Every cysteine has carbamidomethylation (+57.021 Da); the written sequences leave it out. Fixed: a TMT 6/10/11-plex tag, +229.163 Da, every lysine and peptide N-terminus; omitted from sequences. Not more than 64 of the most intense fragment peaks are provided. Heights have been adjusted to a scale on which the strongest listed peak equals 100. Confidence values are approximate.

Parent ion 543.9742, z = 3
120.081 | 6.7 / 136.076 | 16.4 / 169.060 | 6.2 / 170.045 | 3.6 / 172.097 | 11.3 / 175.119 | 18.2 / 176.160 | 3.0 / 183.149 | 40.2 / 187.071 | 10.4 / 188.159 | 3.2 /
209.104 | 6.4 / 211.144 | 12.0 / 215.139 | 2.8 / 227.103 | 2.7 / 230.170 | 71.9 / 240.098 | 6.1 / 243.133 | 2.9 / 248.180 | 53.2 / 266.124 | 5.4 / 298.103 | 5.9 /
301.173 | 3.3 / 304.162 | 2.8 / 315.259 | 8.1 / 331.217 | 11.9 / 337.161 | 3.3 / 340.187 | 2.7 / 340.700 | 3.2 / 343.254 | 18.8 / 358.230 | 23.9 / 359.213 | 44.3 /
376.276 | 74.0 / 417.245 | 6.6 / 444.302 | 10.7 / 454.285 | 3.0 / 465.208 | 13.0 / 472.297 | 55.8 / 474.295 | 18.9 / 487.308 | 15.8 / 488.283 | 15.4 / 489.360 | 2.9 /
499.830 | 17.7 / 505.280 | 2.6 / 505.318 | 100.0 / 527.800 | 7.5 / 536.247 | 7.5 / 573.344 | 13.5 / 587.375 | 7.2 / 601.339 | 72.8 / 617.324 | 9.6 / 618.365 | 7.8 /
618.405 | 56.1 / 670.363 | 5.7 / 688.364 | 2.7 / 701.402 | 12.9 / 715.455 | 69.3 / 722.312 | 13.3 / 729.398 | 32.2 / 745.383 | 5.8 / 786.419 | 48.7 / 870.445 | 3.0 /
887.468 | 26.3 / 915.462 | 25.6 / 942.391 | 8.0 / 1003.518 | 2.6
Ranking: {"ELEQGEPLEK": 0.99}
Mods: only the fixed ones
Elemental formula: C66[13C]8H122N14[15N]2O24
Explained intensity: 72%
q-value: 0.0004
From protein: Fermitin family homolog 1 (FERMT1, Q9BQL6)
Location: 408-417
Organism: Homo sapiens
Precursor neutral mass: 1628.901 Da
Assigned peaks: 169.060 -> internal GE-H2O, 183.149 -> internal PL-CO, 187.071 -> internal GE, 211.144 -> internal PL, 215.139 -> internal LE-CO, 227.103 -> internal EP, 230.170 -> cleaved tag, 243.133 -> internal LE, 331.217 -> a1+, 340.187 -> internal EPL, 358.230 -> y4++, 359.213 -> b1+, 376.276 -> y1+, 444.302 -> a2+, 454.285 -> b2-H2O+, 472.297 -> b2+, 487.308 -> y2-H2O+, 505.318 -> y2+, 573.344 -> a3+, 601.339 -> b3+, 618.405 -> y3+, 701.402 -> a4+, 715.455 -> y4+, 729.398 -> b4+, 786.419 -> b5+, 887.468 -> a6+, 915.462 -> b6+

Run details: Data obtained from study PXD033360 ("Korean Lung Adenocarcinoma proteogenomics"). Sample: Homo sapiens. Peptides were generated by digestion with trypsin. Instrument and fragmentation method: Q Exactive, HCD.